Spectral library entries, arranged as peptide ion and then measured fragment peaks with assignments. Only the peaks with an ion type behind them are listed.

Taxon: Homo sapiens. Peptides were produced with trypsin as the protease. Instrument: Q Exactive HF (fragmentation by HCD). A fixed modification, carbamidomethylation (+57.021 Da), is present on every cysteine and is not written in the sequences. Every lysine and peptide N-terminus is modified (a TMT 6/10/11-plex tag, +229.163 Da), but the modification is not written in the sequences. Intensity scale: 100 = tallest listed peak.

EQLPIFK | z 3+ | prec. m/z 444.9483
120.081 17 F immonium
183.149 17 int. LP-CO
211.144 3 int. LP
230.170 26 intact tag
331.218 9 a1
358.210 1 int. PIF
359.213 37 b1
359.249 1 y1-NH3
376.276 35 y1
459.276 20 a2
470.245 1 b2-NH3
487.271 100 b2
523.344 61 y2
572.361 22 a3
600.355 45 b3
636.428 11 y3
697.408 2 b4
733.481 6 y4
Certainty: 99%